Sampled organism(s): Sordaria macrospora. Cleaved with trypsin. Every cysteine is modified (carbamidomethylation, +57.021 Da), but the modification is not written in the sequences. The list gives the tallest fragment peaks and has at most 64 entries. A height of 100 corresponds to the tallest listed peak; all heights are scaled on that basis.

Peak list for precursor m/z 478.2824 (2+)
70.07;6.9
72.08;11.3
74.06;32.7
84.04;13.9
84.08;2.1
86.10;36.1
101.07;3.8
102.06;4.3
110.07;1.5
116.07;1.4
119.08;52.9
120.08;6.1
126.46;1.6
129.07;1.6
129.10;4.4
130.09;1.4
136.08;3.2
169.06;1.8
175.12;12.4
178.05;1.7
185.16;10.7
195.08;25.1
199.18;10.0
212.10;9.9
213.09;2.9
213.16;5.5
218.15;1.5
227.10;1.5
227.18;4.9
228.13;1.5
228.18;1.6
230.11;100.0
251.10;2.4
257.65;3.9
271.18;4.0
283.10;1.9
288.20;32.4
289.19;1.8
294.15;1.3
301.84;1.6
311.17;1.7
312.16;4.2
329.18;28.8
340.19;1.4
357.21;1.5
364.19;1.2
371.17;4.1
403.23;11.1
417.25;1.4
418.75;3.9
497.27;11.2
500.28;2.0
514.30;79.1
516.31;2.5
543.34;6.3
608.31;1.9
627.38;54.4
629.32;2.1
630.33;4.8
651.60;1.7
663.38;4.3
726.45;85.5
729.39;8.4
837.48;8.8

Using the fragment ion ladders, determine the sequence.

The 2+ precursor at m/z 478.2824 corresponds to a neutral mass of 954.550 Da.

The y ladder begins at 19.018 (water plus a proton) and is read from the C-terminus:
y1 175.12: +156.10 = R
y2 288.20: +113.08 = L/I
y3 417.25: +129.05 = E
y4 514.30: +97.05 = P
y5 627.38: +113.08 = L/I
y6 726.45: +99.07 = V
From the last y ion to the whole peptide (MH+): 229.11 = maybe Q + T; order not shown

b series read N-terminus first; origin at a proton (1.007):
b2 230.11: +229.10 = maybe Q + T; order not shown
b3 329.18: +99.07 = V

Partial sequence: [229.10]VLPELR. Read L as L or I.

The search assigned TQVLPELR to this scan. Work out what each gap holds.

229.10 Da is TQ, whose residues add up to 229.106.
Its calculated mass is 954.550 Da, and the precursor gives 954.550.

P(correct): 99%
Peaks accounted for: 230.11 -> b2 | 726.45 -> y6 | 514.30 -> y4 | 627.38 -> y5 | 86.10 -> imm. L/I | 74.06 -> a1 | 288.20 -> y2 | 329.18 -> b3 | 84.04 -> imm. E-H2O | 175.12 -> y1 | 72.08 -> imm. V | 497.27 -> y4-NH3 | 185.16 -> internal VL-CO | 212.10 -> b2-H2O | 837.48 -> y7-NH3 | 70.07 -> imm. P | 213.16 -> internal VL | 102.06 -> imm. E | 312.16 -> b3-NH3 | 271.18 -> y2-NH3 | 257.65 -> y4²⁺ | 418.75 -> y7-H2O²⁺ | 101.07 -> imm. Q | 213.09 -> b2-NH3 | 311.17 -> b3-H2O | 227.10 -> internal PE | 228.13 -> internal QV | 340.19 -> internal LPE | 417.25 -> y3